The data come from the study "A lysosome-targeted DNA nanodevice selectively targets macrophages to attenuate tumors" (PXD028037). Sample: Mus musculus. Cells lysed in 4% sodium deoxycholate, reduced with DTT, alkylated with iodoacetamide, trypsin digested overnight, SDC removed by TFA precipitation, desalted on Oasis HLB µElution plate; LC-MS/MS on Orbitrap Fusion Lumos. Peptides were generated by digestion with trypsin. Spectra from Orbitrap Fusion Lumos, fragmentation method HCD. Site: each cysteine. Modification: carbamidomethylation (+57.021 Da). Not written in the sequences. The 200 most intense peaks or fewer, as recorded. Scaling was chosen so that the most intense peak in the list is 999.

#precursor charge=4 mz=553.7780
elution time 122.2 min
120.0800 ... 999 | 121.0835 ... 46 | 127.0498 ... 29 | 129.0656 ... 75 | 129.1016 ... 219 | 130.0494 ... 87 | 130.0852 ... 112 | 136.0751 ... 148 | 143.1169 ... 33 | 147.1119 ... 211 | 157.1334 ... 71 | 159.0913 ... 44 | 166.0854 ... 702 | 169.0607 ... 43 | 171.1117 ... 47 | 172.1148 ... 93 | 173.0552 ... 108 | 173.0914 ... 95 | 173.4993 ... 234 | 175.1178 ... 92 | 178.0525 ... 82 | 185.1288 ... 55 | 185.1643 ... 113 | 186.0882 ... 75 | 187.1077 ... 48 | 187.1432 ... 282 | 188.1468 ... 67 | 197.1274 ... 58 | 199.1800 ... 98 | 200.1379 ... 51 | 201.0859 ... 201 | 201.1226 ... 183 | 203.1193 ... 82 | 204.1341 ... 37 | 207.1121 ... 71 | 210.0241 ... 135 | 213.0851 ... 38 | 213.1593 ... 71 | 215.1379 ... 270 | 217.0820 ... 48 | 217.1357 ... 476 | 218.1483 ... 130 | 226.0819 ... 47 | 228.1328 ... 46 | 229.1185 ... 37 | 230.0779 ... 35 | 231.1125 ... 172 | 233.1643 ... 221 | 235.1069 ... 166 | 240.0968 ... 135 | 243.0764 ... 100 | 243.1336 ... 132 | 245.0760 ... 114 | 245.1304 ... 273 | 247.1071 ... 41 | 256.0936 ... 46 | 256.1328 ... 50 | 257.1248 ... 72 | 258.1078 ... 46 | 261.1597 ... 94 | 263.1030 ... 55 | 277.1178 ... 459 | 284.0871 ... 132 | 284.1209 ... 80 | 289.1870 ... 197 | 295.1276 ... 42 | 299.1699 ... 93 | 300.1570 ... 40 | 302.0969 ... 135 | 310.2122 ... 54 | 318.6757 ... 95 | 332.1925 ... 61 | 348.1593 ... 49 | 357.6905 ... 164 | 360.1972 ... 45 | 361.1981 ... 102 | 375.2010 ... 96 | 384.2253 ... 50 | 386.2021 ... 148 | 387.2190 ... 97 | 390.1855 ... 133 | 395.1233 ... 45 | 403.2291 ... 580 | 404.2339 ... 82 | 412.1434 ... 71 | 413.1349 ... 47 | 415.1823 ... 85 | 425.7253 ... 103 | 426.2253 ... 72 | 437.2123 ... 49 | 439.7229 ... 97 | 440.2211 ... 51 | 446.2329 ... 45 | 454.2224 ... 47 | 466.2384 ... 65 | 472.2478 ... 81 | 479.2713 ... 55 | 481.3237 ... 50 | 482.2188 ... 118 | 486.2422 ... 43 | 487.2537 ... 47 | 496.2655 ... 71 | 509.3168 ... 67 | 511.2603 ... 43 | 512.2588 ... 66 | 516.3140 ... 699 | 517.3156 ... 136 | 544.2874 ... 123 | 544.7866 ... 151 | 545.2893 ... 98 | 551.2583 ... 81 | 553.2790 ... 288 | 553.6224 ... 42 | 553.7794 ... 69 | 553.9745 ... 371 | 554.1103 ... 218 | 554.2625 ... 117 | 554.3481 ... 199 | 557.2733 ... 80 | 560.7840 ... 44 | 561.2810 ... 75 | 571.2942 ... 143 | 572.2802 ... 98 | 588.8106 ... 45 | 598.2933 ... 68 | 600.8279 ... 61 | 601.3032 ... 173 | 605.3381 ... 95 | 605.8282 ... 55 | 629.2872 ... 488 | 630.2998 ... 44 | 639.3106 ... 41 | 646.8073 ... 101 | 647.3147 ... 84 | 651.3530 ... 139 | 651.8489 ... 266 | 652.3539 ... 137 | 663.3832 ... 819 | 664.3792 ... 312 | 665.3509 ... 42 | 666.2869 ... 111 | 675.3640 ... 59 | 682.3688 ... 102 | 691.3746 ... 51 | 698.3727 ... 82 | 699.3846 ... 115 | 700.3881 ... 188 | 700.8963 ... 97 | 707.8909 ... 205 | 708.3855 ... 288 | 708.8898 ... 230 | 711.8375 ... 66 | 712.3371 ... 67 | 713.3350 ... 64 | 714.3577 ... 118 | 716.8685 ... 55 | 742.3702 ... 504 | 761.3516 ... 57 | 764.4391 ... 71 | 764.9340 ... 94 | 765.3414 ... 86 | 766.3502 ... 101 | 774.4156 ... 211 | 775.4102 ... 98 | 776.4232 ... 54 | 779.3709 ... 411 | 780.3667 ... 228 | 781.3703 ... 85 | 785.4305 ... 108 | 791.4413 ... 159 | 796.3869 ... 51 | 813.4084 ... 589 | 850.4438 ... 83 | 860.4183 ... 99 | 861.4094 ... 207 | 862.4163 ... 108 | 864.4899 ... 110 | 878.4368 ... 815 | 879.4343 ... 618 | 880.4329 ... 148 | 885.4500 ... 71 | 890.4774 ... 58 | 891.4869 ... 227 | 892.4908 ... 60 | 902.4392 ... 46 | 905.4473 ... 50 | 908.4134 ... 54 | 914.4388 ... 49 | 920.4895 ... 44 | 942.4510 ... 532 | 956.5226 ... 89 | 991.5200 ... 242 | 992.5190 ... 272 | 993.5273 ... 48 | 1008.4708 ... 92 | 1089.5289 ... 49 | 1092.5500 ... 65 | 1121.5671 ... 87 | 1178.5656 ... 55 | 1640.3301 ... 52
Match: LGEHNIDVLEGN[Deamidated]EQFINAAK (0.90)
Elemental formula: C96H150N26O34 | Bonds covered: 16 of 19 | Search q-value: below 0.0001 | From protein: Trypsin (P00761) | Protein positions: 58-77 | Organism: Sus scrofa | Measured neutral mass: 2211.083 Da | Stretches of unproven order: L1-G2, I6-D7, G11-N12
What each peak is: 120.08 is immonium F, 663.38 is y6, 878.44 is b8, 516.31 is y5, 879.43 is b8 isotope, 403.23 is y4, 779.37 is b7, 992.52 is b9 isotope, 991.52 is b9, 129.10 is y1-H2O, 147.11 is y1, 774.42 is y7-NH3, 861.41 is b8-NH3, 289.19 is y3, 201.12 is y2-NH3, 791.44 is y7, 386.20 is y4-NH3, 880.43 is b8 2nd isotope, 517.32 is y5 isotope, 302.10 is int(EGN[Deamidated]), 390.19 is b7²⁺, 284.09 is int(EGN[Deamidated]-H2O), 218.15 is y2, 130.09 is y1-NH3, 862.42 is b8-NH3 isotope, 766.35 is b14-H2O²⁺, 646.81 is b12²⁺, 860.42 is b8-H2O, 439.72 is b8²⁺, 375.20 is int(FIN), 299.17 is int(INA), 415.18 is int(LEGN[Deamidated]), 647.31 is b12²⁺ isotope, 850.44 is a8, 404.23 is y4 isotope, 551.26 is b5, 257.12 is int(NAA), 496.27 is b9²⁺, 553.78 is prec⁴⁺, 332.19 is y6²⁺, 761.35 is b7-H2O, 200.14 is y2-H2O, 440.22 is b8²⁺ isotope, 905.45 is b16²⁺, 437.21 is b4, 993.53 is b9 2nd isotope, 171.11 is b2, 487.25 is b9-H2O²⁺, 121.08 is immonium F isotope, 920.49 is y8, 560.78 is b10²⁺, 300.16 is b3, 143.12 is a2